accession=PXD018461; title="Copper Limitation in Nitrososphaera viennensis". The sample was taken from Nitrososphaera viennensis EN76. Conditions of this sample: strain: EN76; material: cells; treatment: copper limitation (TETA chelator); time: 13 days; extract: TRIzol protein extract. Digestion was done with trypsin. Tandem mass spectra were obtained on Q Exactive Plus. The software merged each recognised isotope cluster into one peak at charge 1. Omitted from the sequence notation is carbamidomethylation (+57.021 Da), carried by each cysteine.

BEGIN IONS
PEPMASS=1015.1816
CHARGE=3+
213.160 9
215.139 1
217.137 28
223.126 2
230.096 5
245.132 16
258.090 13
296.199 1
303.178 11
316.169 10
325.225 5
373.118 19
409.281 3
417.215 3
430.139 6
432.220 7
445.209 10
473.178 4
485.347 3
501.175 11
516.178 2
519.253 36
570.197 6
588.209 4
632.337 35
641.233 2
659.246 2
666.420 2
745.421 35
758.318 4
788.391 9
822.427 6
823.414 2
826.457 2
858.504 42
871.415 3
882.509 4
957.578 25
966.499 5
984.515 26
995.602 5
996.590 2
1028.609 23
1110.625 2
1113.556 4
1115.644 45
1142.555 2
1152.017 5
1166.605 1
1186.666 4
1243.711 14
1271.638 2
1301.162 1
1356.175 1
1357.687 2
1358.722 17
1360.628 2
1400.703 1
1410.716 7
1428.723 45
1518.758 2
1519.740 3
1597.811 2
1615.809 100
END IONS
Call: MIAEPVKLLDCSAPCDGASAVLLLSEQR
ID confidence: 0.99
Mods: only the fixed ones
Chemical formula: C129H219N35O43S3
Theoretical neutral mass: 3042.5188 Da
Matched intensity: 84%
Bonds covered: 20 of 27
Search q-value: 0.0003
Taxon: Nitrososphaera viennensis
Order taken from the database: M1-I2, P5-L8, C11-S12, G17-A18, Q27-R28
Identified fragments:
y2 +QR	303.178
y3 +E	432.220
y4 +S	519.253
y5 +L	632.337
y6 +L	745.421
y7 +L	858.504
y8 +V	957.578
y9 +A	1028.609
y10 +S	1115.644
y12 +GA	1243.711
y13 +D	1358.722
y14 +C	1518.758
y15 +P	1615.809
b2 +MI	245.132
b3 +A	316.169
b4 +E	445.209
b8	882.509
b9 +L	995.602
b10 +D	1110.625
b12 +CS	1357.687
b13 +A	1428.723
y15-H2O	1597.811
y25-NH3^2	1356.175
b13-H2O	1410.716
a2	217.137
a4	417.215
int VL	213.160
int PC-CO	230.096
int PC	258.090
int PVK	325.225
int PCD	373.118
int PCDG	430.139
int PCDGA	501.175
int PCDGAS	588.209
int PVKLLD	666.420